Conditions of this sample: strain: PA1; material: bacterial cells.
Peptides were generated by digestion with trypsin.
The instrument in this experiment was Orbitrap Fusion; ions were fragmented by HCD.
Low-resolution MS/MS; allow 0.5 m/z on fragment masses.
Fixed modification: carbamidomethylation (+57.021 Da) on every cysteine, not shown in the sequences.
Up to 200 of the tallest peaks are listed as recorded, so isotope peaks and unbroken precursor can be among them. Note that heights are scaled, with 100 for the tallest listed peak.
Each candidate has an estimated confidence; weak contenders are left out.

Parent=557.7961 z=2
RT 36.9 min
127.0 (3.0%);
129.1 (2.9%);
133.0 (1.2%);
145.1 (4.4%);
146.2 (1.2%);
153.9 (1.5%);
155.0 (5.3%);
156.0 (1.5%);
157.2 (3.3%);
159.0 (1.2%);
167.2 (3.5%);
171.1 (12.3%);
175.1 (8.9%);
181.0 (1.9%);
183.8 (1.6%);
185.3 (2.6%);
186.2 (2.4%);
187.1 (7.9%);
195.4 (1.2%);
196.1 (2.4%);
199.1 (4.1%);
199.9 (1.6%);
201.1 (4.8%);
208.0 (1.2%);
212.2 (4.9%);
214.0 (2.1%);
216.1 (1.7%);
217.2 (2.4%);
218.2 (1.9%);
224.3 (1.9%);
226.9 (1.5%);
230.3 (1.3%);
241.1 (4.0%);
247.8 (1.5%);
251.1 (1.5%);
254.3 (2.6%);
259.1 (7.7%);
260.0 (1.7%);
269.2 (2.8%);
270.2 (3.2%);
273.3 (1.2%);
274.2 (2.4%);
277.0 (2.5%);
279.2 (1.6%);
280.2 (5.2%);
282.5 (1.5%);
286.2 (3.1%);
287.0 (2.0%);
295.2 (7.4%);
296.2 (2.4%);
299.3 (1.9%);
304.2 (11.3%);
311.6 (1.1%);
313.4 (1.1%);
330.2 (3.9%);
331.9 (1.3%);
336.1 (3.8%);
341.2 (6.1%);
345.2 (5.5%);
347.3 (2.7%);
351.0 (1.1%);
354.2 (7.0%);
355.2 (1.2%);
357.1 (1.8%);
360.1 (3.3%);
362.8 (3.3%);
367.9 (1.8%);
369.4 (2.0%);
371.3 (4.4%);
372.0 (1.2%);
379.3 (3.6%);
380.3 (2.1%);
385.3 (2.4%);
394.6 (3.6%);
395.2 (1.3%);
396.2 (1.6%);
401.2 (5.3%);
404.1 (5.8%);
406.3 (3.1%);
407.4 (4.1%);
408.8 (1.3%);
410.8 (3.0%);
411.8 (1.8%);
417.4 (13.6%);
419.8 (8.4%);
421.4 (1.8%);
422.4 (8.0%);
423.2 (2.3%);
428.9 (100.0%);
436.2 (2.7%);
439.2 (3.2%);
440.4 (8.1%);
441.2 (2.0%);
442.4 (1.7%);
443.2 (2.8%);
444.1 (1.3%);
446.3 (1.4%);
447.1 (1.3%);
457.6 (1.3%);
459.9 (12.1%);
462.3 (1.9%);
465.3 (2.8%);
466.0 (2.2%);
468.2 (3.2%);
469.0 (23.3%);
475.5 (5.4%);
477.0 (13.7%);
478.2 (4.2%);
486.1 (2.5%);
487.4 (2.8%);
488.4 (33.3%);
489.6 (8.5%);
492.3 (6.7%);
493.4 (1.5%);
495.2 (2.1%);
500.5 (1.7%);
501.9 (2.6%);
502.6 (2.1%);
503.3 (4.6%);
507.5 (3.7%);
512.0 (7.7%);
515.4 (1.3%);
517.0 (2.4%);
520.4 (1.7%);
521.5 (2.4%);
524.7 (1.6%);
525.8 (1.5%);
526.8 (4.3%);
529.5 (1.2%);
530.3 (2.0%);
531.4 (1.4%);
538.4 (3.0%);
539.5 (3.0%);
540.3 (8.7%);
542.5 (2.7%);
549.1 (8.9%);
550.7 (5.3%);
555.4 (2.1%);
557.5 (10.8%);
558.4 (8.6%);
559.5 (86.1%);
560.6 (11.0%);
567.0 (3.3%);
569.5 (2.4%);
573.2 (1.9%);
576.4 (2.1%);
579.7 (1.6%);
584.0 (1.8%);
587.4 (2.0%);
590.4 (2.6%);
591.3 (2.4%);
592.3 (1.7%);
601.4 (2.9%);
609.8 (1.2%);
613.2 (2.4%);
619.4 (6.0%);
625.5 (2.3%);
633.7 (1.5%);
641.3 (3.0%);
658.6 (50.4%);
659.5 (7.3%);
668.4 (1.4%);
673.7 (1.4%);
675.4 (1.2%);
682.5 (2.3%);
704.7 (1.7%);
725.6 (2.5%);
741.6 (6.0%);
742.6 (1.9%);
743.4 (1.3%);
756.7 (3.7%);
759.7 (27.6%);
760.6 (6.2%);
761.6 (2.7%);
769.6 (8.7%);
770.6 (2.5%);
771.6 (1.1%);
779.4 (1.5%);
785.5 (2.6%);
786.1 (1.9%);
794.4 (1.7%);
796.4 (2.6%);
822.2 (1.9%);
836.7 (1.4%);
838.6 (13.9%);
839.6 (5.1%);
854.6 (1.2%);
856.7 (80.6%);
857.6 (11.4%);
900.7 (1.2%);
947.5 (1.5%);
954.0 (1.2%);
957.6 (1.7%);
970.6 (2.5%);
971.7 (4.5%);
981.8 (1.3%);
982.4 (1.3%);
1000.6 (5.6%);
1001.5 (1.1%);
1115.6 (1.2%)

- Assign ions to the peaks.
  y1 = 175.1 | y2 = 304.2 | y3 = 417.4 | y4 = 488.4 | y6 = 658.6 | y7 = 759.7 | y8 = 856.7 | y8++ = 428.9 | y9 = 970.6 | b2 = 145.1 | y7-H2O = 741.6 | y8-H2O = 838.6 | y9-H2O++ = 477.0 | b3-H2O = 241.1 | b5-NH3 = 440.4 | b6-H2O = 538.4 | precursor-H2O++ = 549.1 | b5-NH3 iso1 = 441.2 | y6 iso1 = 659.5 | y7-H2O iso1 = 742.6 | y7 iso1 = 760.6 | y8 iso1 = 857.6

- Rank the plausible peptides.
  - GSNPTVAALER (0.99)